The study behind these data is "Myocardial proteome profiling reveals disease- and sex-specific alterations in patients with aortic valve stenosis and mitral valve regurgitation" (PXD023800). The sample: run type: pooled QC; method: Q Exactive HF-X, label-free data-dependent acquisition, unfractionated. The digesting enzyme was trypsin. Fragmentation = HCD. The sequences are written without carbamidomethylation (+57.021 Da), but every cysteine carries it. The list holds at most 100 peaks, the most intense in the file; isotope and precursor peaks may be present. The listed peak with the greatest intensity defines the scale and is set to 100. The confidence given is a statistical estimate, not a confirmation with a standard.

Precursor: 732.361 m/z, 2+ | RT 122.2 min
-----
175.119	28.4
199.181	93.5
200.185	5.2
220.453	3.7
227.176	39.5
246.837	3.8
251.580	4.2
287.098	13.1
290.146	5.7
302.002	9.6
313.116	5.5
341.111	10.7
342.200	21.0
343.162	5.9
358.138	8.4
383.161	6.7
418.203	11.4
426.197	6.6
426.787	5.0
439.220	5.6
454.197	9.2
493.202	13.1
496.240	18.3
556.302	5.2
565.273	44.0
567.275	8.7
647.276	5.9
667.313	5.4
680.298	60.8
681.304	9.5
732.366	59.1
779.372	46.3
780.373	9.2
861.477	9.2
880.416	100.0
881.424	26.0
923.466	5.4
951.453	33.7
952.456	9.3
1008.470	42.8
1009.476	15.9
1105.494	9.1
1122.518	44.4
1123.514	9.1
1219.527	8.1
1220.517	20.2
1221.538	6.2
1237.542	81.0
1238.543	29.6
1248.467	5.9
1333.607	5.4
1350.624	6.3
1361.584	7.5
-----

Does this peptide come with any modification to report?
No modifications to list.

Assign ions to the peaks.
[(880.416, "y7"), (199.181, "a2"), (1237.542, "y11"), (680.298, "y5"), (779.372, "y6"), (1122.518, "y10"), (565.273, "y4"), (1008.470, "y9"), (227.176, "b2"), (951.453, "y8"), (1238.543, "y11 isotope"), (175.119, "y1"), (881.424, "y7 isotope"), (342.200, "b3"), (1220.517, "y11-NH3"), (496.240, "b5-NH3"), (1009.476, "y9 isotope"), (287.098, "int(DNG)"), (418.203, "y3"), (681.304, "y5 isotope"), (952.456, "y8 isotope"), (780.373, "y6 isotope"), (1105.494, "y10-NH3"), (1123.514, "y10 isotope"), (567.275, "b6-NH3"), (358.138, "int(DNGA)"), (1219.527, "y11-H2O"), (1350.624, "y12"), (343.162, "int(LDN)"), (290.146, "y2"), (439.220, "b4-NH3"), (667.313, "y12-NH3^2+"), (1333.607, "y12-NH3"), (200.185, "a2 isotope")]

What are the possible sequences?
LLDNGATVDFQDR - 99%